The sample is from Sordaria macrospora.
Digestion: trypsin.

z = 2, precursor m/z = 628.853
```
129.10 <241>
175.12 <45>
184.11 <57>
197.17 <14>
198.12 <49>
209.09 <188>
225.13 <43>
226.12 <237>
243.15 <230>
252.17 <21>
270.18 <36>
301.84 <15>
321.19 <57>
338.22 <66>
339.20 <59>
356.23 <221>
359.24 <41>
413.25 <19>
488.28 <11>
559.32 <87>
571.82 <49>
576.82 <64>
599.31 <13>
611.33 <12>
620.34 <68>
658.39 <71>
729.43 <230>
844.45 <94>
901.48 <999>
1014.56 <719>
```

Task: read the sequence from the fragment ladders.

Precursor (2+) at m/z 628.853: neutral mass 1255.691 Da.

y fragments, read from the C-terminus, starting with one water and one proton (19.018):
y1 175.12: +156.10 = R
y3 359.24: +184.12 = maybe A + L/I; order not shown
y4 488.28: +129.04 = E
y5 559.32: +71.04 = A
y6 658.39: +99.07 = V
y7 729.43: +71.04 = A
y8 844.45: +115.02 = D
y9 901.48: +57.03 = G
y10 1014.56: +113.08 = L/I
MH+ minus the last y ion: 242.14 = maybe E + L/I, or K + N; order not shown

b series, N-terminal end first, starting from the mass of a proton (1.007):
b2 243.15: +242.14 = maybe E + L/I, or K + N; order not shown
b3 356.23: +113.08 = L/I
b4 413.25: +57.02 = G
b? 599.31: +186.06 = maybe W, or A + D, or E + G; order not shown

Partial sequence: [242.14]LGDAVAE[184.12]R. L = Leu or Ile.

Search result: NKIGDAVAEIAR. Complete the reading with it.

242.14 = NK (calculated 242.138)
184.12 = IA (calculated 184.121)
Total: 1255.688 Da calculated, 1255.691 Da from the precursor.

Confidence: 99%
Ion assignments: y1 = 175.12, b2-H2O = 225.13, b2-NH3 = 226.12, b2 = 243.15, b3-H2O = 338.22, b3-NH3 = 339.20, b3 = 356.23, y3 = 359.24, b4 = 413.25, y4 = 488.28, y5 = 559.32, y11++ = 571.82, b6 = 599.31, p-NH3++ = 620.34, y6 = 658.39, y7 = 729.43, y8 = 844.45, y9 = 901.48, y10 = 1014.56